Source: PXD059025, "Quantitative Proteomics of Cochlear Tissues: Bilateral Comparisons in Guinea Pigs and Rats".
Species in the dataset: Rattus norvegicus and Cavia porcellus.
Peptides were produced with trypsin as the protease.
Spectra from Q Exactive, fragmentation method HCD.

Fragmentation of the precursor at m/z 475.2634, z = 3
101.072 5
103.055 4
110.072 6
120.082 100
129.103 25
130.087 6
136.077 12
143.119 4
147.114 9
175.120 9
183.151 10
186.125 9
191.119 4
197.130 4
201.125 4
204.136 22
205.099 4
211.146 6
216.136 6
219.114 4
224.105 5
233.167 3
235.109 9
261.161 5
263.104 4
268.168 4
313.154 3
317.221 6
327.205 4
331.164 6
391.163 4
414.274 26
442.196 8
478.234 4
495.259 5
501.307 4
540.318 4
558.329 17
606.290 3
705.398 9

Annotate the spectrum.
147.11 -> y1 +K; 204.14 -> y2 +G; 317.22 -> y3 +L; 414.27 -> y4 +P; 501.31 -> y5 +S; 558.33 -> y6 +G; 705.40 -> y7 +F; 216.14 -> b2 +SK; 331.16 -> b3 +D; 478.23 -> b4 +F; 606.29 -> b5 +Q; 129.10 -> y1-H2O; 130.09 -> y1-NH3; 186.13 -> y2-H2O; 540.32 -> y6-H2O; 313.15 -> b3-H2O; 183.15 -> internal PL-CO; 205.10 -> internal FG; 211.15 -> internal PL; 233.17 -> internal LF-CO; 235.11 -> internal DF-CO; 261.16 -> internal LF; 263.10 -> internal DF; 268.17 -> internal PLG; 391.16 -> internal DFQ; 101.07 -> imm. Q; 120.08 -> imm. F

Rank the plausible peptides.
SKDFQLFGSPLGK [99%]